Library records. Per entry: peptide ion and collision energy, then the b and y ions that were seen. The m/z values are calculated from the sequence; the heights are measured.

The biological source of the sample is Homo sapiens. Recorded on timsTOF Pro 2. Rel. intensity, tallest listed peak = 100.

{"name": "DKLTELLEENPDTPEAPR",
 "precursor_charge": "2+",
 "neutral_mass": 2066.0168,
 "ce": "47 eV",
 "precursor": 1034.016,
 "masses": [272.172, 569.304, 587.304, 670.352, 813.472, 882.432, 942.514, 996.474, 1125.517, 1185.600, 1254.560, 1367.644, 1498.727],
 "heights": [69, 72, 21, 82, 52, 53, 100, 66, 83, 62, 28, 61, 47],
 "annotation": ["y2+", "y5+", "b5+", "y6+", "b7+", "y8+", "b8+", "y9+", "y10+", "b10+", "y11+", "y12+", "b13+"]}

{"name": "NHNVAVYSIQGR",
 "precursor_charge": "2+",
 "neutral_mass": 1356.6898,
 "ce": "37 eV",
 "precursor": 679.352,
 "masses": [252.109, 366.152, 465.220, 473.283, 536.258, 560.315, 635.326, 723.378, 822.447, 893.484, 992.552, 1106.595],
 "heights": [73, 100, 51, 34, 58, 25, 36, 40, 31, 57, 71, 100],
 "annotation": ["b2+", "b3+", "b4+", "y4+", "b5+", "y5+", "b6+", "y6+", "y7+", "y8+", "y9+", "y10+"]}

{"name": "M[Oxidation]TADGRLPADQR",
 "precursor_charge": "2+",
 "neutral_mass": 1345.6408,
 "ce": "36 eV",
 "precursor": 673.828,
 "masses": [303.178, 418.204, 586.294, 699.378, 929.451, 1044.478],
 "heights": [71, 75, 20, 32, 45, 100],
 "annotation": ["y2+", "y3+", "y5+", "y6+", "b9+", "b10+"]}

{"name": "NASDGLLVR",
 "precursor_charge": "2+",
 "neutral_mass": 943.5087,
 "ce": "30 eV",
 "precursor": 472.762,
 "masses": [274.187, 387.271, 445.168, 500.355, 557.377, 558.252, 672.404, 759.436, 770.404, 830.473],
 "heights": [49, 24, 58, 71, 81, 29, 86, 100, 24, 28],
 "annotation": ["y2+", "y3+", "b5+", "y4+", "y5+", "b6+", "y6+", "y7+", "b8+", "y8+"]}

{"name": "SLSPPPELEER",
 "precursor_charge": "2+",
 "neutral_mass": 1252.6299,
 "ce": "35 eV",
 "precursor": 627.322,
 "masses": [288.155, 546.288, 772.384, 869.436, 950.483, 966.489, 1053.521],
 "heights": [77, 47, 54, 71, 31, 100, 31],
 "annotation": ["b3+", "y4+", "y6+", "y7+", "b9+", "y8+", "y9+"]}

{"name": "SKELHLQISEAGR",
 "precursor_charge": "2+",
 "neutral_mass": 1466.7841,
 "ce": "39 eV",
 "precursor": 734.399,
 "masses": [432.220, 519.252, 595.320, 632.336, 708.404, 760.395, 836.462, 873.479, 949.547, 1010.538, 1123.622, 1252.664],
 "heights": [62, 66, 69, 38, 12, 85, 36, 100, 65, 53, 53, 51],
 "annotation": ["y4+", "y5+", "b5+", "y6+", "b6+", "y7+", "b7+", "y8+", "b8+", "y9+", "y10+", "y11+"]}

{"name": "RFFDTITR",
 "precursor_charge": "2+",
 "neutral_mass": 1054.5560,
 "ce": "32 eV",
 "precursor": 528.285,
 "masses": [451.245, 490.298, 566.272, 605.325, 667.320, 752.394, 780.404, 899.462],
 "heights": [9, 41, 60, 70, 76, 100, 52, 58],
 "annotation": ["b3+", "y4+", "b4+", "y5+", "b5+", "y6+", "b6+", "y7+"]}

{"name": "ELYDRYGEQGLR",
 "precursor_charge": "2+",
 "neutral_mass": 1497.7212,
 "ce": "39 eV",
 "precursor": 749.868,
 "masses": [243.134, 288.203, 473.283, 602.326, 677.325, 822.410, 897.410, 1026.453, 1093.538, 1154.511],
 "heights": [56, 57, 82, 54, 100, 19, 8, 50, 34, 23],
 "annotation": ["b2+", "y2+", "y4+", "y5+", "b5+", "y7+", "b7+", "b8+", "y9+", "b9+"]}

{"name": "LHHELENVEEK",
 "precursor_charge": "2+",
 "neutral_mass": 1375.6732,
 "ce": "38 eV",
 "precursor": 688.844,
 "masses": [251.150, 276.155, 388.209, 405.198, 517.252, 618.309, 630.336, 747.352, 759.378, 860.436, 873.421, 972.490, 989.479, 1126.537, 1230.575],
 "heights": [70, 90, 50, 22, 45, 39, 100, 23, 39, 45, 18, 60, 53, 72, 9],
 "annotation": ["b2+", "y2+", "b3+", "y3+", "b4+", "y5+", "b5+", "y6+", "b6+", "y7+", "b7+", "b8+", "y8+", "y9+", "b10+"]}

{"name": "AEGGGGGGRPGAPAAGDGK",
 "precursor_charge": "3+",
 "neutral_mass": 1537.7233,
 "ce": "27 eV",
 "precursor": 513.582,
 "masses": [204.134, 376.183, 447.220, 612.808, 615.310, 641.318, 669.829, 734.350, 840.421, 996.522],
 "heights": [11, 60, 76, 94, 38, 100, 49, 46, 23, 35],
 "annotation": ["y2+", "y4+", "y5+", "y15++", "y7+", "y16++", "y17++", "y18++", "y10+", "y11+"]}

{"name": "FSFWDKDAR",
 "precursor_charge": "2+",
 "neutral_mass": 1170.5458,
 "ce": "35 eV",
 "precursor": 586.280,
 "masses": [235.108, 246.156, 361.183, 382.176, 489.278, 604.305, 790.384, 811.377, 926.404, 937.453, 1024.485],
 "heights": [26, 84, 19, 15, 35, 100, 90, 19, 24, 17, 30],
 "annotation": ["b2+", "y2+", "y3+", "b3+", "y4+", "y5+", "y6+", "b6+", "b7+", "y7+", "y8+"]}

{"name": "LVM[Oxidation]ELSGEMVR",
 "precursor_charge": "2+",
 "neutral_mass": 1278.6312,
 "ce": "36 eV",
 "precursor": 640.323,
 "masses": [360.195, 489.238, 591.292, 678.324, 689.354, 791.408, 920.451, 1067.486, 1166.554],
 "heights": [64, 51, 40, 64, 48, 52, 42, 100, 29],
 "annotation": ["b3+", "b4+", "y5+", "y6+", "b6+", "y7+", "y8+", "y9+", "y10+"]}

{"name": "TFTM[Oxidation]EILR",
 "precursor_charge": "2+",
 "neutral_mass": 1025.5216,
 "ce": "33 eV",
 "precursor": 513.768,
 "masses": [288.203, 401.287, 530.330, 677.365, 778.413, 925.481],
 "heights": [96, 58, 88, 70, 100, 42],
 "annotation": ["y2+", "y3+", "y4+", "y5+", "y6+", "y7+"]}

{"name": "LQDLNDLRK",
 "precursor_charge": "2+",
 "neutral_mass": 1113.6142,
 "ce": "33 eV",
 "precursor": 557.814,
 "masses": [242.150, 303.214, 357.177, 416.298, 470.261, 531.325, 584.304, 645.368, 699.331, 758.452, 873.479, 1001.537],
 "heights": [60, 46, 49, 43, 50, 34, 24, 33, 55, 30, 100, 91],
 "annotation": ["b2+", "y2+", "b3+", "y3+", "b4+", "y4+", "b5+", "y5+", "b6+", "y6+", "y7+", "y8+"]}